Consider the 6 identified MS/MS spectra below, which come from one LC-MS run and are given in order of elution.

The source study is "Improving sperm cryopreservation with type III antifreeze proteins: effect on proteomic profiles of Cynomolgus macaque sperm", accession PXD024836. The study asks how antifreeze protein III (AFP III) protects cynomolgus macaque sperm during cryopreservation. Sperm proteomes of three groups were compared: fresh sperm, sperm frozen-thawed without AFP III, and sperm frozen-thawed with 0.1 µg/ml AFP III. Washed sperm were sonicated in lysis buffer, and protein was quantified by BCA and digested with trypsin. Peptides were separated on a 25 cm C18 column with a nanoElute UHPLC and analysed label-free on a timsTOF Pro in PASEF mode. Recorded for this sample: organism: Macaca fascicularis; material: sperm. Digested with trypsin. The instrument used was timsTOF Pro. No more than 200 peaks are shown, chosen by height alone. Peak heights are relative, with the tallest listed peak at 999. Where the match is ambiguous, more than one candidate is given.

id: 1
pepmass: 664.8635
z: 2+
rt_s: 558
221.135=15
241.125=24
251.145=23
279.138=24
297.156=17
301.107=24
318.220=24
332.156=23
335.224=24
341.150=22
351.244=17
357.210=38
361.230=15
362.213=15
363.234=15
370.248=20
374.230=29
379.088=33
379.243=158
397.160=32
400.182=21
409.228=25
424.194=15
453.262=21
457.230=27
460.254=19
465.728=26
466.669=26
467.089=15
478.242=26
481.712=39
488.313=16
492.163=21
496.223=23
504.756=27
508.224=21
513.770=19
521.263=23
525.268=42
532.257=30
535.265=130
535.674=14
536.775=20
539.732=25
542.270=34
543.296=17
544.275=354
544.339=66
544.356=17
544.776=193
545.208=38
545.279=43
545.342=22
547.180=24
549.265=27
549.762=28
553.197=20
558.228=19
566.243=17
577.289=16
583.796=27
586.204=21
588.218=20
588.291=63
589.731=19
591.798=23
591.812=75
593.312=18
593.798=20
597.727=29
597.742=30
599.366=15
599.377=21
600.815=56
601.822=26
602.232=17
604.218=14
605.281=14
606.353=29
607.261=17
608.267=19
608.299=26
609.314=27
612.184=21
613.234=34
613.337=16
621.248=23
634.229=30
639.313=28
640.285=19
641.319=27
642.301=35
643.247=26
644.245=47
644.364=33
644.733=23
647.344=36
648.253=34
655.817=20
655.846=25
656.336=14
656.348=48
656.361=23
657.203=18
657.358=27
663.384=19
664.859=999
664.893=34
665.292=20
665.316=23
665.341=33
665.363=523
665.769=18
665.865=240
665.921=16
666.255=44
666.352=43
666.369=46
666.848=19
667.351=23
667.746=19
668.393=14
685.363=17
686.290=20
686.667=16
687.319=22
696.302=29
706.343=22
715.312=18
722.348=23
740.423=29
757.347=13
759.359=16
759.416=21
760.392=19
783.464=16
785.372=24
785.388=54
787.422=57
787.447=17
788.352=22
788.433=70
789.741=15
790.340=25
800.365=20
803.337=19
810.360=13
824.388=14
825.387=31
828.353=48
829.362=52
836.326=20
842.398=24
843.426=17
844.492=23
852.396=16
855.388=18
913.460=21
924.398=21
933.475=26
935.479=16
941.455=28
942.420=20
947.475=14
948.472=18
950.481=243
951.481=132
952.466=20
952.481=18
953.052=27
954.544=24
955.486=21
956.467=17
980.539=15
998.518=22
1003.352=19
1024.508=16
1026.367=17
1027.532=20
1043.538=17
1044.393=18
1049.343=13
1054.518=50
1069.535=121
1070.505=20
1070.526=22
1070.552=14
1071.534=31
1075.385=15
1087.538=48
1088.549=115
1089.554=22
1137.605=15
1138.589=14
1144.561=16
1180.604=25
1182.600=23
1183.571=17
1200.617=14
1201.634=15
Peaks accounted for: [(351.244, "a3"), (357.210, "y3-NH3"), (361.230, "b3-H2O"), (362.213, "b3-NH3"), (374.230, "y3"), (379.243, "b3"), (478.242, "b8++"), (525.268, "b4-NH3"), (535.265, "b9++"), (544.275, "y9++"), (544.339, "y5"), (544.776, "y9++ M+1"), (545.279, "y9++ M+2"), (591.812, "b10++"), (600.815, "y10++"), (639.313, "b5-NH3"), (655.846, "precursor-H2O++"), (656.348, "b5"), (656.361, "precursor-NH3++"), (664.859, "precursor++"), (785.388, "b6"), (787.422, "y7"), (824.388, "b7-H2O"), (825.387, "b7-NH3"), (842.398, "b7"), (950.481, "y8"), (951.481, "y8 M+1"), (952.481, "y8 M+2"), (955.486, "b8"), (1069.535, "b9"), (1070.505, "y9-NH3"), (1087.538, "y9"), (1182.600, "b10"), (1200.617, "y10")]
Call: KLHYNEGLNIK - very high, 99%

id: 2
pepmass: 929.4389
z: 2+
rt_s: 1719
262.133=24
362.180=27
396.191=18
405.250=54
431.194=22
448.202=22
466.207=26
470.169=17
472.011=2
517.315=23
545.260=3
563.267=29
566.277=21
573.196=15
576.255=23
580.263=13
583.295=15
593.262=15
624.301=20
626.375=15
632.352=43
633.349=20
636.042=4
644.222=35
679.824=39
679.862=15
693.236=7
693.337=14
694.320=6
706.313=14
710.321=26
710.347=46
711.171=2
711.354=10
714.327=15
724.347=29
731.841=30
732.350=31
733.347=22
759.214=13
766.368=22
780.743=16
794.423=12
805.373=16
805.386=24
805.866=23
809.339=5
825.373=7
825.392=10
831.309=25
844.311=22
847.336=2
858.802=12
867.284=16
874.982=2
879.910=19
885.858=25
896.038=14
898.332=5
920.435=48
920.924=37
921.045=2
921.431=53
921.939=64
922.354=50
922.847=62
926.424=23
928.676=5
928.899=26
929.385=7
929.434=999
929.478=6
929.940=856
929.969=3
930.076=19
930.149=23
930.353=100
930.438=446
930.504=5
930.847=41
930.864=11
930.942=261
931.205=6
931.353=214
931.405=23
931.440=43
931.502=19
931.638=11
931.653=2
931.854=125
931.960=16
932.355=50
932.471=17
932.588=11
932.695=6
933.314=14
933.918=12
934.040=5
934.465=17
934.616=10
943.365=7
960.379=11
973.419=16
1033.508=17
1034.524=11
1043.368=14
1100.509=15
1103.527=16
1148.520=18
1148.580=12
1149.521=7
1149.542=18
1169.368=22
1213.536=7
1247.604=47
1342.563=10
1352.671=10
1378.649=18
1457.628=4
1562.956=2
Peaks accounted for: [(396.191, "b3"), (593.262, "b5-H2O"), (624.301, "y11++"), (632.352, "y5"), (679.824, "y12-NH3++"), (710.347, "b6"), (711.354, "b6 M+1"), (731.841, "y13++"), (805.386, "y14++"), (825.373, "b7"), (920.435, "precursor-H2O++"), (920.924, "precursor-NH3++"), (921.431, "precursor-NH3++ M+1"), (921.939, "precursor-NH3++ M+2"), (926.424, "b8"), (1033.508, "y9"), (1148.520, "y10"), (1149.521, "y10 M+1"), (1247.604, "y11")]
Call: TFFSQVDTGNEDLKEK - high, 90%

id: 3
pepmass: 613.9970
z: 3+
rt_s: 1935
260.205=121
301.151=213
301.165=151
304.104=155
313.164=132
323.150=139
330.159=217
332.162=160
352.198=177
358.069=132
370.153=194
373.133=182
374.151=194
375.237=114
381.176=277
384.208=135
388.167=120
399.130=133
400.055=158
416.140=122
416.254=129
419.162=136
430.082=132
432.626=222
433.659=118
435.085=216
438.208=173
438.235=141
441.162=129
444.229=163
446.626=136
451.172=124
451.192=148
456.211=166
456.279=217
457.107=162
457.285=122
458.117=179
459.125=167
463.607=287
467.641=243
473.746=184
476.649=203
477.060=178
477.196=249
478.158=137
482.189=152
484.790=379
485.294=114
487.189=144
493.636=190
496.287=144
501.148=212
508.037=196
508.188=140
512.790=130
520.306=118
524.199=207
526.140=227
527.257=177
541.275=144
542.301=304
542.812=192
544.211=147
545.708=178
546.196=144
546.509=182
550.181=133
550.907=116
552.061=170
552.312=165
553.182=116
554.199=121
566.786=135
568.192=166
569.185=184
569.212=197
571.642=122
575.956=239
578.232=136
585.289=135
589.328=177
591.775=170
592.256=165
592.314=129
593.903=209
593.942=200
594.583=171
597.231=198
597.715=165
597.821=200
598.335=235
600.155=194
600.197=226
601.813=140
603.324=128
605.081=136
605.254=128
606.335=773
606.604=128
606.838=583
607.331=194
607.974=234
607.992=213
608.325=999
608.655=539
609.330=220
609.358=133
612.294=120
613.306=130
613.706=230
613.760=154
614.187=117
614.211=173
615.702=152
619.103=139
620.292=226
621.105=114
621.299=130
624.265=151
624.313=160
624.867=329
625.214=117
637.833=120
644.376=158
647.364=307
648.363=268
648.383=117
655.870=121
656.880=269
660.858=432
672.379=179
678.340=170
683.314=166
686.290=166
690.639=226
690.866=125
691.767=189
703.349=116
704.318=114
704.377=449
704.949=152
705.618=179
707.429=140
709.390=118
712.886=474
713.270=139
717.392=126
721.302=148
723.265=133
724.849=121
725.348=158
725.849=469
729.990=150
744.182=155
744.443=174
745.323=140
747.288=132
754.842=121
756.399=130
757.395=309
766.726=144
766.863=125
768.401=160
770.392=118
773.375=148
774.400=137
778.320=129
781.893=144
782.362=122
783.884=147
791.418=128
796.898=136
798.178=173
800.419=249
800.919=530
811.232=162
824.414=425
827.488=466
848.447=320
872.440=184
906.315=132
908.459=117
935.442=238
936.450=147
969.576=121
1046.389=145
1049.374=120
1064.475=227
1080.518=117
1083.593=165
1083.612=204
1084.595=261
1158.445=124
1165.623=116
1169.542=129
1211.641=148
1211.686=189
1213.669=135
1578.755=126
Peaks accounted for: [(456.279, "y8++"), (484.790, "y9++"), (485.294, "y9++ M+1"), (542.301, "y10++"), (591.775, "b11-H2O++"), (592.256, "b11-NH3++"), (597.821, "y11-NH3++"), (606.335, "y11++"), (606.838, "y11++ M+1"), (607.992, "precursor-H2O+++"), (608.325, "precursor-NH3+++"), (608.655, "precursor-NH3+++ M+1"), (612.294, "b6-NH3"), (647.364, "y12-NH3++"), (655.870, "y12++"), (704.377, "y13-NH3++"), (712.886, "y13++"), (725.348, "b14-H2O++"), (725.849, "b14-NH3++"), (756.399, "y14++"), (757.395, "b7"), (781.893, "b15-H2O++"), (791.418, "y15-NH3++"), (1083.612, "y10"), (1211.686, "y11")]
Call: QLSSNVQDGDRPLGILK - high, 90%

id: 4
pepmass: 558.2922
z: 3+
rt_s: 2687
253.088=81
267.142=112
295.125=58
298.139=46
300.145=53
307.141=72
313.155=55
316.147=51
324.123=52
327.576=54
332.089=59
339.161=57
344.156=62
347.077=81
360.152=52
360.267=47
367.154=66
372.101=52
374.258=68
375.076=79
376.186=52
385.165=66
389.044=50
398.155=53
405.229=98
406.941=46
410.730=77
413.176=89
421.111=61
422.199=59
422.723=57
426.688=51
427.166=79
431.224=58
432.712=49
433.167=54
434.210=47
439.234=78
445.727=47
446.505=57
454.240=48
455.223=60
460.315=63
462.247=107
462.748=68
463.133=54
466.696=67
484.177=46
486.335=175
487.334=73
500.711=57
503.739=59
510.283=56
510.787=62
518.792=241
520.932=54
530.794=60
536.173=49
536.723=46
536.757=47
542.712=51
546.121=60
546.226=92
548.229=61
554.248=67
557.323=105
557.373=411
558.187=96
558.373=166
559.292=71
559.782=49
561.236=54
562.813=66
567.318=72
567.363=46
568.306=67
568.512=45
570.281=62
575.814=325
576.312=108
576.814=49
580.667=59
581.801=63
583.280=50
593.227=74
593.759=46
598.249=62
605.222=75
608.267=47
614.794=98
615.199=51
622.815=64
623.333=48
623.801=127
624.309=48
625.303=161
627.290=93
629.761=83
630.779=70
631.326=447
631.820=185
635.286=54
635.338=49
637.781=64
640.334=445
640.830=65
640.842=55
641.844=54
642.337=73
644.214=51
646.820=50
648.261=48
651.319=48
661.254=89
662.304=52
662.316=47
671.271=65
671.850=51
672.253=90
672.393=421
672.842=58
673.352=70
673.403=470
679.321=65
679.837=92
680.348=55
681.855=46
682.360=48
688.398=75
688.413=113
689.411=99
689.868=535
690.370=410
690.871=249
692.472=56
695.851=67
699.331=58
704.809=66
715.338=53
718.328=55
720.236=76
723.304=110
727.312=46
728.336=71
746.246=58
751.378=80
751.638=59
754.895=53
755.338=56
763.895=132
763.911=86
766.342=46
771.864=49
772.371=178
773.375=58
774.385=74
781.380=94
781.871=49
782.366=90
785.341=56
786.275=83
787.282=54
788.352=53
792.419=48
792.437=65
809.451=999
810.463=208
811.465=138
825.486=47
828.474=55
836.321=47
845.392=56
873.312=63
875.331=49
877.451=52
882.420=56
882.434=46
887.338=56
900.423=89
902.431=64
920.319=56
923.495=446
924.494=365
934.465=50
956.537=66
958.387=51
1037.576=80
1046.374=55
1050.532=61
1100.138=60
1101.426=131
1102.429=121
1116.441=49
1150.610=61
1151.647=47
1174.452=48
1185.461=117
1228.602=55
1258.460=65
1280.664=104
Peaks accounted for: [(405.229, "y7++"), (462.247, "y8++"), (462.748, "y8++ M+1"), (486.335, "y4"), (487.334, "y4 M+1"), (510.283, "y9-NH3++"), (510.787, "y9-NH3++ M+1"), (518.792, "y9++"), (575.814, "y10++"), (576.312, "y10++ M+1"), (576.814, "y10++ M+2"), (631.326, "y11-H2O++"), (631.820, "y11-NH3++"), (640.334, "y11++"), (640.830, "y11++ M+1"), (640.842, "y11++ M+1"), (672.393, "y6"), (689.868, "y12++"), (690.370, "y12++ M+1"), (690.871, "y12++ M+2"), (754.895, "y13-NH3++"), (792.419, "y7-NH3"), (809.451, "y7"), (923.495, "y8"), (924.494, "y8 M+1"), (1150.610, "y10")]
Call: FFVENLNHDAIVVR - very high, 99%

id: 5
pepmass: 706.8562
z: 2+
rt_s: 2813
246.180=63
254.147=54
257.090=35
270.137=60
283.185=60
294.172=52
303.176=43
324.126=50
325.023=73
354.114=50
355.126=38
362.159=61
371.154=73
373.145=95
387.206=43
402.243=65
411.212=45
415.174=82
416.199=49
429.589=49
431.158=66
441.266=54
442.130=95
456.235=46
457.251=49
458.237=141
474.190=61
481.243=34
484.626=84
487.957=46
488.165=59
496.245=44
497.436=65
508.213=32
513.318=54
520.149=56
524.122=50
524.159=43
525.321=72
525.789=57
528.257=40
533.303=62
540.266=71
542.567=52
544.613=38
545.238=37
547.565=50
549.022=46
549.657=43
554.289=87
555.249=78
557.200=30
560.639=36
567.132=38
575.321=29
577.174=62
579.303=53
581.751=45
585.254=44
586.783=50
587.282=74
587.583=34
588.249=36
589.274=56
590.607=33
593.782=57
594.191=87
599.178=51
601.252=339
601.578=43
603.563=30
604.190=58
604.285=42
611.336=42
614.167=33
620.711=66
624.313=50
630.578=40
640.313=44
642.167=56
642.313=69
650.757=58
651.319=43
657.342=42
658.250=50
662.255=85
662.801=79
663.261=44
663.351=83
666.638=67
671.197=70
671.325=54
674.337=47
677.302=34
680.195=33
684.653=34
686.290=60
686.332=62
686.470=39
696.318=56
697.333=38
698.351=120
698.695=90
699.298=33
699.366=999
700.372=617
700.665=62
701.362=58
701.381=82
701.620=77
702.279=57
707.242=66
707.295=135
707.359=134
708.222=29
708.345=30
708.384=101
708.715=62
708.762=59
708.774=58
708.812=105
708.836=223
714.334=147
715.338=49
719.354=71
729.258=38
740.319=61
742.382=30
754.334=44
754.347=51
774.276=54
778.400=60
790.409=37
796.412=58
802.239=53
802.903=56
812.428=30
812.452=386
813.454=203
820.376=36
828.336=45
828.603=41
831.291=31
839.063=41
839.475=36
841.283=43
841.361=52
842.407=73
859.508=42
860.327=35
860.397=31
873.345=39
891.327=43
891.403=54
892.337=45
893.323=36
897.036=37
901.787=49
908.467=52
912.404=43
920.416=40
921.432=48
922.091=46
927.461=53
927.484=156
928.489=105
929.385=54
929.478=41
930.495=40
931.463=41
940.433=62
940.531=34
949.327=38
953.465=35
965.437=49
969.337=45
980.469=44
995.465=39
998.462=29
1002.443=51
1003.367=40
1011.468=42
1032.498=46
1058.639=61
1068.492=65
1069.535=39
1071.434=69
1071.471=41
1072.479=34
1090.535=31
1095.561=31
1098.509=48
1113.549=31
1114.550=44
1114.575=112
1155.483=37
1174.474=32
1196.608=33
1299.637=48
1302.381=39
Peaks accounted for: [(303.176, "y2"), (373.145, "GEW internal"), (402.243, "y3"), (601.252, "b5"), (696.318, "b6-H2O"), (698.351, "precursor-NH3++"), (699.366, "y6"), (700.372, "y6 M+1"), (701.381, "y6 M+2"), (714.334, "b6"), (715.338, "b6 M+1"), (812.452, "y7"), (813.454, "y7 M+1"), (927.484, "y8"), (928.489, "y8 M+1"), (940.433, "b8"), (1011.468, "b9"), (1095.561, "y9-H2O"), (1113.549, "y9"), (1114.550, "y9 M+1"), (1299.637, "y11")]
Call: LGEWDLPEAVQR - very high, 99%

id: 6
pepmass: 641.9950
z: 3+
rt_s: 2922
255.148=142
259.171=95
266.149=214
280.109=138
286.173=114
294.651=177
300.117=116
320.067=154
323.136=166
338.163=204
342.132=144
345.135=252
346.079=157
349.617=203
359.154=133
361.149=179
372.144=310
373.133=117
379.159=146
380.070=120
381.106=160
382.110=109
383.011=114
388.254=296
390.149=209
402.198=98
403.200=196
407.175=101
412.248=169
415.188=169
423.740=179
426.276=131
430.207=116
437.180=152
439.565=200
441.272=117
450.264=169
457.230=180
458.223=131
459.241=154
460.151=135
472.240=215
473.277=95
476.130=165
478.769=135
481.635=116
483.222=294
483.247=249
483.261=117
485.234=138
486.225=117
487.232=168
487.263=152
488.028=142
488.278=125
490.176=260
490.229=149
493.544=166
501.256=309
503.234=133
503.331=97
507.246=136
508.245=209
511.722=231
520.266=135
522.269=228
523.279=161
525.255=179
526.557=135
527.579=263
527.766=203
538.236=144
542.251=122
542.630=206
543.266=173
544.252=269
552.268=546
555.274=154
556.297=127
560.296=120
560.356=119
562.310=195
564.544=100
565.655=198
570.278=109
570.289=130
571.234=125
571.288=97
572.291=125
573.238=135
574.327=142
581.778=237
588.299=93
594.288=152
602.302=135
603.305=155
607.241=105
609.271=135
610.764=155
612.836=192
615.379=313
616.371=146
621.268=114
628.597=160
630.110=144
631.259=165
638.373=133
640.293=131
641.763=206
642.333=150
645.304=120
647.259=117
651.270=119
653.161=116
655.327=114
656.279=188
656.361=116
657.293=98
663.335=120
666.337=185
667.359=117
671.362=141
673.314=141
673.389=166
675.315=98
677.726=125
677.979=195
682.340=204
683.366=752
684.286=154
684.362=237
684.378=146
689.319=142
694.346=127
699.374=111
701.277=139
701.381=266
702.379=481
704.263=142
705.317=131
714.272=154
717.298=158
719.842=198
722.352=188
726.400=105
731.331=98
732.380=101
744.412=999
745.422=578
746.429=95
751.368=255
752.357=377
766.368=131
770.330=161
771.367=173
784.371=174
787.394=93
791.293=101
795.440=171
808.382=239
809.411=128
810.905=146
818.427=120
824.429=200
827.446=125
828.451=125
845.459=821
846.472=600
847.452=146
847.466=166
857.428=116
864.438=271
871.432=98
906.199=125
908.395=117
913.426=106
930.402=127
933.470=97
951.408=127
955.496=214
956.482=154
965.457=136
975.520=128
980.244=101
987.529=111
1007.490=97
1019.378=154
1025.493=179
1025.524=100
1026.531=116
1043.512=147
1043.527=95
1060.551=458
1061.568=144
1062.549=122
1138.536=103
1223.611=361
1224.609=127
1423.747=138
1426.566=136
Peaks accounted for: [(286.173, "b3"), (345.135, "TEN internal"), (359.154, "QTE internal"), (361.149, "YSQ-H2O internal"), (379.159, "YSQ internal"), (388.254, "y4"), (412.248, "NLIA internal"), (483.247, "b5-H2O"), (487.263, "y9++"), (501.256, "b5"), (522.269, "y10-NH3++"), (560.296, "a6"), (570.278, "b6-H2O"), (588.299, "b6"), (603.305, "y11-H2O++"), (615.379, "y6"), (683.366, "b7-H2O"), (701.381, "b7"), (726.400, "y7-H2O"), (744.412, "y7"), (810.905, "y15-H2O++"), (827.446, "y8-H2O"), (828.451, "y8-NH3"), (845.459, "y8"), (864.438, "b8"), (933.470, "b9-H2O"), (955.496, "y9-H2O"), (956.482, "y9-NH3"), (1043.527, "y10-NH3"), (1060.551, "y10"), (1223.611, "y11"), (1224.609, "y11 M+1"), (1423.747, "y13")]
Call: VVSQSSIYSQTENLIAGK - high, 90%